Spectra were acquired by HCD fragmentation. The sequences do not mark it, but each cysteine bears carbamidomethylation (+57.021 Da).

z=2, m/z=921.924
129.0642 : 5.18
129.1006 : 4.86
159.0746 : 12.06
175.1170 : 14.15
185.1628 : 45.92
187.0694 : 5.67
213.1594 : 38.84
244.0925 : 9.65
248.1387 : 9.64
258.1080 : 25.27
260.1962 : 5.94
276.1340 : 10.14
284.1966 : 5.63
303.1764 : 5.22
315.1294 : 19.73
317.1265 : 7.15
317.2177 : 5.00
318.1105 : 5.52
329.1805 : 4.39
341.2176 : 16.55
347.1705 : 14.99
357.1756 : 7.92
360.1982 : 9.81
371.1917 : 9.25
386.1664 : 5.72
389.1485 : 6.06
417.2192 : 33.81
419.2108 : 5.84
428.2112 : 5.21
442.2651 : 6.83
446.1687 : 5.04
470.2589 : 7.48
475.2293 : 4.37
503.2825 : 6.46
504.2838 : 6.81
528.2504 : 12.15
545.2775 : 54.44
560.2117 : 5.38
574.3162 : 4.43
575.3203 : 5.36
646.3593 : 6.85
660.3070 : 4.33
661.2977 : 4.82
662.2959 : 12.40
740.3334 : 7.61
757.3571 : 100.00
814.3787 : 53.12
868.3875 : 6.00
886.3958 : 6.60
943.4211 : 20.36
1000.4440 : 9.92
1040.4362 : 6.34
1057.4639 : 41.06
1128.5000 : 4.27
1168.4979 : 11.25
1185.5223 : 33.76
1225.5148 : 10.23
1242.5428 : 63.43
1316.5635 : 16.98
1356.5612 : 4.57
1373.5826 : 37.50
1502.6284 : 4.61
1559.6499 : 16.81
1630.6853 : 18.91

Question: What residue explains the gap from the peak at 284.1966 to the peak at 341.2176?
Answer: Taking the difference yields 57.0210, in agreement with glycine (G), residue mass 57.0215.

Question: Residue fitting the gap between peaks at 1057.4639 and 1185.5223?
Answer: Taking the difference yields 128.0584, in agreement with glutamine (Q), residue mass 128.0586.

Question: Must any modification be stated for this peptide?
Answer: Nope.

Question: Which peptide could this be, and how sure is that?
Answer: LVAGEMGQNEPDQGGQRG, secure

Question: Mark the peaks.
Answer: AG internal at 129.0642, GE-CO internal at 159.0746, a2+ at 185.1628, GE internal at 187.0694, b2+ at 213.1594, NE internal at 244.0925, AGE internal at 258.1080, b3+ at 284.1966, MGQ internal at 317.1265, GEM internal at 318.1105, b4+ at 341.2176, VAGE internal at 357.1756, y3+ at 360.1982, AGEM internal at 389.1485, y4+ at 417.2192, a5+ at 442.2651, EMGQ internal at 446.1687, b5+ at 470.2589, y8+ at 814.3787, y9+ at 943.4211, y10-NH3+ at 1040.4362, y10+ at 1057.4639, y11-NH3+ at 1168.4979, y11+ at 1185.5223, y12-NH3+ at 1225.5148, y12+ at 1242.5428, y13-NH3+ at 1356.5612, y13+ at 1373.5826, y14+ at 1502.6284, y15+ at 1559.6499, y16+ at 1630.6853

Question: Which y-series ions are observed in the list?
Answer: y3, y4, y8, y9, y10, y11, y12, y13, y14, y15 and y16.

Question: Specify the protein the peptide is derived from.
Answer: 3-hydroxyacyl-CoA dehydrogenase type-2 (HSD17B10, Q99714), residues 131 to 148.

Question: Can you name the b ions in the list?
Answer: b2, b3, b4 and b5.

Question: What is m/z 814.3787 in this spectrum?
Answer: That peak, m/z 814.3787, is y8+: the last 8 residues (PDQGGQRG), charge 1+.